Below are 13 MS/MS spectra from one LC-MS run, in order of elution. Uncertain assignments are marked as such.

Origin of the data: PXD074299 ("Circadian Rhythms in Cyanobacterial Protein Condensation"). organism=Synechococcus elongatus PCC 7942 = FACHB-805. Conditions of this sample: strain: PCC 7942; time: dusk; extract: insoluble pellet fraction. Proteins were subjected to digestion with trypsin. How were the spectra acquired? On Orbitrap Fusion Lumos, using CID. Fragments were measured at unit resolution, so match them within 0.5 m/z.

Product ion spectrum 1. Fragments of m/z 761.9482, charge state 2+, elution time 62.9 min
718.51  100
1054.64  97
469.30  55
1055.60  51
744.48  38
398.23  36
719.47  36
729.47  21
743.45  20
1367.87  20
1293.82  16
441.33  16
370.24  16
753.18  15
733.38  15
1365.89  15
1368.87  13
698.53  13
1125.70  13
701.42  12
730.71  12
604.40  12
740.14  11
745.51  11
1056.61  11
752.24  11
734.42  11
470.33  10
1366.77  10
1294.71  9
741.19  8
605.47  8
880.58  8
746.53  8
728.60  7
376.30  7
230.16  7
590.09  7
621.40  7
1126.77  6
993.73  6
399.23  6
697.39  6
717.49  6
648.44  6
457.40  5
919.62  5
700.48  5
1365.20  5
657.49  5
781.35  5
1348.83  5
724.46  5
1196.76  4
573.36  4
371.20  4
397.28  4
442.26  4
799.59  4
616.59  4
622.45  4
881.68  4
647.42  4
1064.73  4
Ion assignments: {"799.59": "y9", "1054.64": "y12 +PGT", "1125.70": "y13 +A", "1196.76": "y14 +A", "398.23": "b2 +(tmt)-PA", "469.30": "b3 +A", "724.46": "b6 +PGT", "880.58": "b8 +GV", "993.73": "b9 +I", "1064.73": "b10 +A", "1348.83": "b14", "370.24": "a2", "441.33": "a3 or y5-H2O", "753.18": "parent-H2O++", "399.23": "b2 M+1", "470.33": "b3 M+1", "881.68": "b8 M+1", "1055.60": "y12 M+1", "1126.77": "y13 M+1"}
Best match: (tmt)-PAAPGTGVIAGGAVR
Chance of being right: 99%
Could also be: n/a
Modifications: a TMT 6/10/11-plex tag on the N-terminus
Calculated monoisotopic mass: 1521.8830 Da
Matched intensity: 40%

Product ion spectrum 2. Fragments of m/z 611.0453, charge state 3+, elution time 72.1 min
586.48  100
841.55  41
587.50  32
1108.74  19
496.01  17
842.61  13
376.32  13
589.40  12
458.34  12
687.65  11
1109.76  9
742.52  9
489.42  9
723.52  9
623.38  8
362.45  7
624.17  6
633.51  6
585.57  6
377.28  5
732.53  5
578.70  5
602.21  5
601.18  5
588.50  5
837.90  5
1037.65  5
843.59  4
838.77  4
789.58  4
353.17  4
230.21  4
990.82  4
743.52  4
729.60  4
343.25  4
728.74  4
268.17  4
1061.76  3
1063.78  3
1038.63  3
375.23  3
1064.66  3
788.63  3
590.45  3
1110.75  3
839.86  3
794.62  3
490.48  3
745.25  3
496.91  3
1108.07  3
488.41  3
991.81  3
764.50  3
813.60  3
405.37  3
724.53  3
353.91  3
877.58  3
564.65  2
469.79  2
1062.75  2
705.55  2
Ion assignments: {"376.32": "y1 +K(tmt)", "489.42": "y2 +L", "586.48": "y3 +P", "723.52": "y4 +H", "794.62": "y5 +A", "990.82": "y7 +PV", "496.01": "y7++", "687.65": "y12++", "458.34": "b2 +(tmt)-LN(deam)", "742.52": "b6", "841.55": "b7 +V", "469.79": "b8++ +P", "1037.65": "b9 +V", "1108.74": "b10 +A", "623.38": "b11++ +H", "705.55": "y4-H2O", "490.48": "y2 M+1", "587.50": "y3 M+1", "743.52": "b6 M+1", "842.61": "b7 M+1", "991.81": "y7 M+1", "1038.63": "b9 M+1", "1109.76": "b10 M+1"}
Best match: (tmt)-LN(deam)GLGGVPVAHPLK(tmt)
Chance of being right: 98%
Could also be: n/a
Modifications: a TMT 6/10/11-plex tag on the N-terminus, deamidation on N2 and a TMT 6/10/11-plex tag on K14
Calculated monoisotopic mass: 1830.1133 Da
Matched intensity: 66%

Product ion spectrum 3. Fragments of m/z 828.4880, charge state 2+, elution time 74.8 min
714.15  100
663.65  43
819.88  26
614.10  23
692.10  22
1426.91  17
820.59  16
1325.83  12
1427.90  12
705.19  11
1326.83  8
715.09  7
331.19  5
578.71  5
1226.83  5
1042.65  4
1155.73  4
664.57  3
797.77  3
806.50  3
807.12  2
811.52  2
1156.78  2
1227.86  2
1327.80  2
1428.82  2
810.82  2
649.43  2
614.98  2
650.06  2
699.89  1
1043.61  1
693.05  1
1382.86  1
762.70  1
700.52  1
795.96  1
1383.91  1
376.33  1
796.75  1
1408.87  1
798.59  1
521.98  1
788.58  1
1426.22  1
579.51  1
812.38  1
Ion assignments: {"331.19": "y3 +TPN", "1042.65": "b7", "1155.73": "b8 +L", "1226.83": "b9 +A", "614.10": "b9++", "1325.83": "b10 +V", "663.65": "b10++", "1426.91": "b11 +T", "714.15": "b11++", "806.50": "y8-H2O", "1408.87": "b11-H2O", "705.19": "b11-H2O++", "1043.61": "b7 M+1", "1156.78": "b8 M+1", "1227.86": "b9 M+1", "1326.83": "b10 M+1", "1427.90": "b11 M+1"}
Best match: (tmt)-FRPTTPILAVTPN
Chance of being right: 99%
Could also be: n/a
Modifications: a TMT 6/10/11-plex tag on the N-terminus
Calculated monoisotopic mass: 1654.9609 Da
Matched intensity: 68%

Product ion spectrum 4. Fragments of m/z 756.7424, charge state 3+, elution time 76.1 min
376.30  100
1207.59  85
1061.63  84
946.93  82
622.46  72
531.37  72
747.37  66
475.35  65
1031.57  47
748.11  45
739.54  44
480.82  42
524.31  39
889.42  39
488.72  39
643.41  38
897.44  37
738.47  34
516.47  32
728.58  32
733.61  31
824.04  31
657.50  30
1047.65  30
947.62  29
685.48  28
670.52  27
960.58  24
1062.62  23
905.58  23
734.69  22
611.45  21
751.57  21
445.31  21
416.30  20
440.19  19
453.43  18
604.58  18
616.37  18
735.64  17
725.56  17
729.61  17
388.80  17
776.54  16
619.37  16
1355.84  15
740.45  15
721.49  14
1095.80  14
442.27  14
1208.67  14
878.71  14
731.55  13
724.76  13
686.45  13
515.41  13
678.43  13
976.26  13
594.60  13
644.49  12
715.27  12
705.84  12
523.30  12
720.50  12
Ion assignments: none
Best match: no confident match

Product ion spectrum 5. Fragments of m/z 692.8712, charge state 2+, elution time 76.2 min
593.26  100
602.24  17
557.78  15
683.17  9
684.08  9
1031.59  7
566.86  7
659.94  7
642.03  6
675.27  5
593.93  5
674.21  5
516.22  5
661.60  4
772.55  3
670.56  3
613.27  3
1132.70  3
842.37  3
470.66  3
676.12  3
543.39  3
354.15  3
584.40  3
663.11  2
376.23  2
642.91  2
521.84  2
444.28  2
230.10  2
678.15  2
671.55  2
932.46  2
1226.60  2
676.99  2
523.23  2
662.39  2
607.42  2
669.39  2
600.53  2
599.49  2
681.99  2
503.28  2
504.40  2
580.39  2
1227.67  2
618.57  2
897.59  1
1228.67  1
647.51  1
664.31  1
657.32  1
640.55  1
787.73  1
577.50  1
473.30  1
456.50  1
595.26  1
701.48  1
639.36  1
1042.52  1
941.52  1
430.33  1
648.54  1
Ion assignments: {"354.15": "y3 +TAY", "613.27": "y5 +C(cam)V", "842.37": "y8 +GTA", "543.39": "b3 +(tmt)-SLI", "701.48": "b5 +GT", "772.55": "b6 +A", "932.46": "b7 +C(cam)", "1031.59": "b8 +V", "1132.70": "b9 +T"}
Best match: (tmt)-SLIGTAC(cam)VTAY
Chance of being right: 90%
Could also be: n/a
Modifications: a TMT 6/10/11-plex tag on the N-terminus and carbamidomethylation on C7
Calculated monoisotopic mass: 1383.7271 Da
Matched intensity: 10%

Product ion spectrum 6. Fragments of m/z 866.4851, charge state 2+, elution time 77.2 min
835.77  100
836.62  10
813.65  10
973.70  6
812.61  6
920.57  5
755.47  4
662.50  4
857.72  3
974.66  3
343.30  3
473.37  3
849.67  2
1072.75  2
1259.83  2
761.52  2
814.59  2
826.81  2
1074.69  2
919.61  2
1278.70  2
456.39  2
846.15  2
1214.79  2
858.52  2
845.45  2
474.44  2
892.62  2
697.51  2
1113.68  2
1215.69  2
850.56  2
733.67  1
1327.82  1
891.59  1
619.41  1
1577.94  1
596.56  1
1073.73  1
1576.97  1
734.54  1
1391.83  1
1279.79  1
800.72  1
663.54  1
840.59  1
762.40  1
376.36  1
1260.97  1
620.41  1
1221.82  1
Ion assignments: {"473.37": "y2 +PK(tmt)", "812.61": "y6", "919.61": "b6", "456.39": "y2-NH3"}
Best match: (tmt)-FIEGGWPGANPK(tmt) selected as M+1
Chance of being right: 65%
Could also be: n/a

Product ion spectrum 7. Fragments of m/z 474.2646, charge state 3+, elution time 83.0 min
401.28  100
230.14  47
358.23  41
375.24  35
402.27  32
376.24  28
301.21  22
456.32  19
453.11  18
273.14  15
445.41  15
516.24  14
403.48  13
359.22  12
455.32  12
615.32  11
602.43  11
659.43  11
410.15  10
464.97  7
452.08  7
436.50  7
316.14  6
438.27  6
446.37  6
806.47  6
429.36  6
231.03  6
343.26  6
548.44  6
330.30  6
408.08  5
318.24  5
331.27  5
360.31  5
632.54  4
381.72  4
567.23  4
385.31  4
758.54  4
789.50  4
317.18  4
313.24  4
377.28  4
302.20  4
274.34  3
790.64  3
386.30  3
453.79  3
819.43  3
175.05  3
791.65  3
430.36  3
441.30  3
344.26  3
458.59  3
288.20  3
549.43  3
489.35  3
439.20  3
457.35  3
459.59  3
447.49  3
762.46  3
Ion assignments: none
Best match: none found

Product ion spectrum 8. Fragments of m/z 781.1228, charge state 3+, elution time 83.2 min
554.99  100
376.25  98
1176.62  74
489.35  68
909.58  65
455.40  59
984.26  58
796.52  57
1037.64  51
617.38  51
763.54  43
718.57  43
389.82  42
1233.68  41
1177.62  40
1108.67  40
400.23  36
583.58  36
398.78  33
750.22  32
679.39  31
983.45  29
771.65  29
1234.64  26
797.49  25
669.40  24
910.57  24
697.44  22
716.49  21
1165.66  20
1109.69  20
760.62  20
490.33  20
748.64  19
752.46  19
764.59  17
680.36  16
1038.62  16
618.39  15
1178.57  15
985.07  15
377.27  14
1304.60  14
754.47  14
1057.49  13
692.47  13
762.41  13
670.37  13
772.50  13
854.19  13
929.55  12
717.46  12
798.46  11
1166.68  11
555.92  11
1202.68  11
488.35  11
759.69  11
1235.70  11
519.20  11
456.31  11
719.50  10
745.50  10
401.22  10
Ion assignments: {"376.25": "y1 +K(tmt)", "489.35": "y2 +I", "617.38": "y3 +Q", "718.57": "y4 +T", "1176.62": "y8", "1233.68": "y9 +G", "1304.60": "y10 +A", "400.23": "b2 +(tmt)-AV", "697.44": "b5 +PVT", "796.52": "b6 +V", "909.58": "b7 +I", "1037.64": "b8 +Q", "1108.67": "b9 +A", "554.99": "b9++", "1165.66": "b10 +G", "583.58": "b10++", "983.45": "b17++", "679.39": "b5-H2O", "854.19": "b15-H2O++", "669.40": "a5", "377.27": "y1 M+1", "401.22": "b2 M+1", "490.33": "y2 M+1", "618.39": "y3 M+1", "680.36": "b5-H2O M+1", "719.50": "y4 M+1", "797.49": "b6 M+1", "1038.62": "b8 M+1", "1109.69": "b9 M+1", "1166.68": "b10 M+1", "1177.62": "y8 M+1", "1234.64": "y9 M+1"}
Best match: (tmt)-AVPVTVIQAGPC(triox)PITQIK(tmt)
Chance of being right: 85%
Could also be: n/a
Modifications: a TMT 6/10/11-plex tag on the N-terminus, trioxidation on C12 and a TMT 6/10/11-plex tag on K18
Calculated monoisotopic mass: 2340.3492 Da
Matched intensity: 64%

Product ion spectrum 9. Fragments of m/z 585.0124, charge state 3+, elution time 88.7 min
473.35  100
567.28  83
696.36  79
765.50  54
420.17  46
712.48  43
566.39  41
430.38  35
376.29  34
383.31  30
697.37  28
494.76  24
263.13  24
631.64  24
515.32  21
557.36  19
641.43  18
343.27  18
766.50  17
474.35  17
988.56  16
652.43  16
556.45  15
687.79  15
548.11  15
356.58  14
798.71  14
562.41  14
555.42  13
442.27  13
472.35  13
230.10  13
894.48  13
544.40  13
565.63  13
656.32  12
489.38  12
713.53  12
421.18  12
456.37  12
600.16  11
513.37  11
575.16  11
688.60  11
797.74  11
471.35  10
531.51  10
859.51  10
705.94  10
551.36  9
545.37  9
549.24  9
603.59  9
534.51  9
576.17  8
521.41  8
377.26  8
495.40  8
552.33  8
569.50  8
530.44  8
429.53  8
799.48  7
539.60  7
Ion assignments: {"442.27": "y4", "555.42": "y5 +L", "765.50": "y7 +PI", "383.31": "y7++", "894.48": "y8 +E", "521.41": "y9++ +F", "513.37": "b3 +(tmt)-LGI", "641.43": "b4 +Q", "712.48": "b5 +A", "859.51": "b6 +F", "430.38": "b6++", "988.56": "b7 +E", "494.76": "b7++", "600.16": "b9++ +PI", "656.32": "b10++ +L", "534.51": "b8-H2O++", "343.27": "b1 or y3", "705.94": "y13++ or b11++", "713.53": "b5 M+1", "766.50": "y7 M+1"}
Best match: (tmt)-LGIQAFEPILVE(-h2o)GR
Chance of being right: 80%
Could also be: n/a

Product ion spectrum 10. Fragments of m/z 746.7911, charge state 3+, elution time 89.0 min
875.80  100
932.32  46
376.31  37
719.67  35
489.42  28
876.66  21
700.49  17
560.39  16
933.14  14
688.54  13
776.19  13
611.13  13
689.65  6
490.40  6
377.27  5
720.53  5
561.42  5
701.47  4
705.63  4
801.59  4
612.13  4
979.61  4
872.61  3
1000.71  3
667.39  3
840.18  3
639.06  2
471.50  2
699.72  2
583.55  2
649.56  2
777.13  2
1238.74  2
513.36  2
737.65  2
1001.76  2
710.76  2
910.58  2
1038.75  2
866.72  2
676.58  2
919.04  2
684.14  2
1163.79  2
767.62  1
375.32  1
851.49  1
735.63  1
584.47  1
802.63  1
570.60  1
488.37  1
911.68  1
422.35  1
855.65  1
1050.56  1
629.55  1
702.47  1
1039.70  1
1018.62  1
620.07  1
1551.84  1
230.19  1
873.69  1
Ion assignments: {"376.31": "y1 +K(tmt)", "489.42": "y2 +I", "560.39": "y3 +A", "688.54": "y4 +Q", "801.59": "y5 +I", "872.61": "y6 +A", "1000.71": "y7 +Q", "700.49": "b5", "910.58": "b7 +PI", "1238.74": "b11", "719.67": "b13++ +QA", "776.19": "b14++ +I", "840.18": "b15++ +Q", "875.80": "b16++ +A", "932.32": "b17++ +I", "471.50": "y2-H2O", "611.13": "b11-H2O++", "377.27": "y1 M+1", "490.40": "y2 M+1", "689.65": "y4 M+1", "701.47": "b5 M+1", "802.63": "y5 M+1", "873.69": "y6 M+1", "911.68": "b7 M+1", "1001.76": "y7 M+1"}
Best match: (tmt)-NSLGVPIGATVQAIQAIK(tmt)
Chance of being right: 99%
Could also be: n/a
Modifications: a TMT 6/10/11-plex tag on the N-terminus and a TMT 6/10/11-plex tag on K18
Calculated monoisotopic mass: 2237.3513 Da
Matched intensity: 77%

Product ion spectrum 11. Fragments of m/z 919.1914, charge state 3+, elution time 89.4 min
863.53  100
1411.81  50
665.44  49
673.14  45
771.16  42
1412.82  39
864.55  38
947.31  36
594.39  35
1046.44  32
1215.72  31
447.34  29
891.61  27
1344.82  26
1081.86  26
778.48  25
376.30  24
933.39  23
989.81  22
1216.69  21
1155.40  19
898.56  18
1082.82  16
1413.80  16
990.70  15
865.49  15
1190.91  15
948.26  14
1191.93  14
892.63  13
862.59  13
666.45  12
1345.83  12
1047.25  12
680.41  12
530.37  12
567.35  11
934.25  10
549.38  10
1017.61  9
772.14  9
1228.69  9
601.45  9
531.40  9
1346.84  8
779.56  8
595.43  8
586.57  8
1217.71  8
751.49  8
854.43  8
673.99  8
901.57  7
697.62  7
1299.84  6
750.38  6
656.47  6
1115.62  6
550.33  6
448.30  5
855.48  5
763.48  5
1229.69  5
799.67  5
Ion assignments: {"376.30": "y1 +K(tmt)", "447.34": "y2 +A", "594.39": "y3 +M(ox)", "665.44": "y4 +A", "778.48": "y5 +L", "891.61": "y6 +L", "990.70": "y7 +V", "1344.82": "y10 +PEQ", "673.14": "y10++", "771.16": "y12++ +PV", "898.56": "y15++ +GPT", "947.31": "y16++ +P", "750.38": "b4", "863.53": "b5 +I", "1017.61": "b7 +PG", "1215.72": "b9 +PT", "1411.81": "b11 +PV", "933.39": "b15++", "989.81": "b16++ +L", "1046.44": "b17++ +L", "1081.86": "b18++ +A", "1155.40": "b19++ +M(ox)", "1190.91": "b20++ +A", "601.45": "b3-H2O", "697.62": "b11-H2O++", "448.30": "y2 M+1", "595.43": "y3 M+1", "666.45": "y4 M+1", "779.56": "y5 M+1", "864.55": "b5 M+1", "892.63": "y6 M+1", "1216.69": "b9 M+1", "1345.83": "y10 M+1", "1412.82": "b11 M+1"}
Best match: (tmt)-LM(diox)LMIPGPTPVPEQVLLAM(ox)AK(tmt)
Chance of being right: 55%
Could also be: (tmt)-LMLM(diox)IPGPTPVPEQVLLAM(ox)AK(tmt) (35%)

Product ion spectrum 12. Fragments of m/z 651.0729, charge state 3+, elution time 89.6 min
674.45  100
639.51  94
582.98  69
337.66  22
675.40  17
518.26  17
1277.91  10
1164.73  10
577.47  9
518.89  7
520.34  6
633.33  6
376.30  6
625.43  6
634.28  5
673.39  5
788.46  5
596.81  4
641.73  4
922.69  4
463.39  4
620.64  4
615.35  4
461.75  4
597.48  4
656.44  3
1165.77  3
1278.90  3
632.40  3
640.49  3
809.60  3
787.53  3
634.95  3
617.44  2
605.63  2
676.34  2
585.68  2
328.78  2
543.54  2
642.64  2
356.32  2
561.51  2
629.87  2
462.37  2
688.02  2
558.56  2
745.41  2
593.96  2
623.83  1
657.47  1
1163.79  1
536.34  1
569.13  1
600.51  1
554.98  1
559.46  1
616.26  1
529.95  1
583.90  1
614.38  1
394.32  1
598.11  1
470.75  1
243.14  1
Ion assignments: {"376.30": "y1 +K(tmt)", "463.39": "y2 +S", "520.34": "y3 +G", "577.47": "y4 +G", "674.45": "y5 +P", "337.66": "y5++", "787.53": "y6 +I", "809.60": "b6", "922.69": "b7 +L", "518.26": "b8++ +I", "1164.73": "b9 +E", "582.98": "b9++", "1277.91": "b10 +I", "639.51": "b10++", "788.46": "b14++", "656.44": "y5-H2O", "356.32": "a2", "657.47": "y5-H2O M+1", "675.40": "y5 M+1", "1165.77": "b9 M+1", "1278.90": "b10 M+1"}
Best match: (tmt)-PGLVNVLIEIPGGSK(tmt)
Chance of being right: 99%
Could also be: n/a
Modifications: a TMT 6/10/11-plex tag on the N-terminus and a TMT 6/10/11-plex tag on K15
Calculated monoisotopic mass: 1950.1919 Da
Matched intensity: 78%

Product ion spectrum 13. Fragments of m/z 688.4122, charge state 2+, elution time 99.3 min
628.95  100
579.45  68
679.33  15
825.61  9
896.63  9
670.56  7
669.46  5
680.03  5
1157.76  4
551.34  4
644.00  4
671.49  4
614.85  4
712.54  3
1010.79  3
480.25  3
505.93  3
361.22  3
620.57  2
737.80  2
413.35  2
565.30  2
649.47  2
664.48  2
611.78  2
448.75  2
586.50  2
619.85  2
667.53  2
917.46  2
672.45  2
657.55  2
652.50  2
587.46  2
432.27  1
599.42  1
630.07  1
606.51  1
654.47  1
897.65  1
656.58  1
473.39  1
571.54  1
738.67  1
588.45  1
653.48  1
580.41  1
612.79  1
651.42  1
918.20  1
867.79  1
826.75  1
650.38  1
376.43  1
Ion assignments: {"480.25": "y4", "551.34": "y5 +A", "712.54": "b5", "825.61": "b6 +L", "896.63": "b7 +A", "1010.79": "b8 +N", "1157.76": "b9 +F", "679.33": "parent-H2O++", "826.75": "b6 M+1", "897.65": "b7 M+1"}
Best match: (tmt)-AGLQLLANFVT
Chance of being right: 90%
Could also be: n/a
Modifications: a TMT 6/10/11-plex tag on the N-terminus
Calculated monoisotopic mass: 1374.8074 Da
Matched intensity: 17%